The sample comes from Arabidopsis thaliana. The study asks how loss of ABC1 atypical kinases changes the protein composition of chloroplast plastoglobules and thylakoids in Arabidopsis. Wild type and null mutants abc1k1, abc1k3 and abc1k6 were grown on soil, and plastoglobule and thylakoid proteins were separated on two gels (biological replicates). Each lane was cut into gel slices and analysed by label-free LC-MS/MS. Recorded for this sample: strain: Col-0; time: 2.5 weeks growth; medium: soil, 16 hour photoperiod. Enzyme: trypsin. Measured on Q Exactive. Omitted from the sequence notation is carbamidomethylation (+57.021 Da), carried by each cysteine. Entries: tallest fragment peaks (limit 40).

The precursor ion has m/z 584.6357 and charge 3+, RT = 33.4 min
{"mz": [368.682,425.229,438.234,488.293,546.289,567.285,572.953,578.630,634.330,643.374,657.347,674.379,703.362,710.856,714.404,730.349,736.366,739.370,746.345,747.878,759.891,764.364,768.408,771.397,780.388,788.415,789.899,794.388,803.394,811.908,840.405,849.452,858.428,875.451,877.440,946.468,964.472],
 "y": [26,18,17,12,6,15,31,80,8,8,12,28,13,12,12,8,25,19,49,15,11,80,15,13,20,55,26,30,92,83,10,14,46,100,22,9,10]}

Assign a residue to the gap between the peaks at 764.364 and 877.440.
Gap of 113.076 observed, consistent with residue mass 113.084 for leucine or isoleucine (L/I).

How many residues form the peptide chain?
Number of residues: 14.

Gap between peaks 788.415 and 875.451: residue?
The spacing of 87.036 matches serine (S), whose residue mass is 87.032.

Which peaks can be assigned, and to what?
438.234	y7²⁺
488.293	y4
567.285	y9-H2O²⁺
578.630	p-H2O³⁺
657.347	y5-NH3
674.379	y5
703.362	y11-NH3²⁺
710.856	b11²⁺
730.349	b12-H2O²⁺
736.366	a6
739.370	b12²⁺
746.345	b6-H2O
759.891	y12-NH3²⁺
764.364	b6
768.408	y12²⁺
771.397	y6-NH3
788.415	y6
794.388	b13-H2O²⁺
803.394	b13²⁺
811.908	y13²⁺
849.452	a7
858.428	y7-NH3
875.451	y7
877.440	b7
946.468	b8-H2O
964.472	b8

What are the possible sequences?
ESIRDYLSNWRGQK - 99%

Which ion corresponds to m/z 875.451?
What appears at m/z 875.451 is y7, namely the last 7 residues (SNWRGQK), charge 1+.

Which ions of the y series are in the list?
y4, y5, y6, y7, y12 and y13.

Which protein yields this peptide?
Photosystem II D1 precursor processing protein PSB27-H2, chloroplastic (PSB27-2, Q9ZVZ9), residues 136 to 149 (shared; other genes: 2).